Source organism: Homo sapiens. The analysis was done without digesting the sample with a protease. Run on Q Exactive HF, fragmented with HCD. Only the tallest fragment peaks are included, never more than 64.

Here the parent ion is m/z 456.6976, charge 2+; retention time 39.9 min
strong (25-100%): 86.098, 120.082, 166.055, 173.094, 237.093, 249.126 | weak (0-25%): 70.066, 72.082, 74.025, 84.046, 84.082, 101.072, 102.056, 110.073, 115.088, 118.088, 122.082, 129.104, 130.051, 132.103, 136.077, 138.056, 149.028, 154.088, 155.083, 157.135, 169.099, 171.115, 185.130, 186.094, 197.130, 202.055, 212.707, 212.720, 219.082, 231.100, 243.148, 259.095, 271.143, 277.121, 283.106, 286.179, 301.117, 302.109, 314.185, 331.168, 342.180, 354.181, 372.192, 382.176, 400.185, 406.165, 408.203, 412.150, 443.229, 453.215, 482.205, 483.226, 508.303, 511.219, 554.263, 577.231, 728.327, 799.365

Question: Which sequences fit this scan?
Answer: FEEGGGVAM[Oxidation] (0.99)

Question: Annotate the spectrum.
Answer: y1 (166.055), y2 (237.093), immonium F (120.082), a2 (249.126), y2-CH4SO (173.094), immonium V (72.082), b2 (277.121), immonium E (102.056), immonium E-H2O (84.046), int. EGGG (301.117), y2-H2O (219.082), int. GGGV (271.143), y6-CH4SO (443.229), int. EE-CO (231.100), b6 (577.231), int. VA (171.115), int. EE (259.095), b3 (406.165)

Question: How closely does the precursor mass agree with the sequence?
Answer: Compared with the calculated m/z (456.6920), the error amounts to +12.2 ppm.

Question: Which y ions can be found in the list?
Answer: y1 and y2.

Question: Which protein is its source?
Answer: Isocitrate dehydrogenase [NADP] cytoplasmic (IDH1, O75874), residues 172 to 180.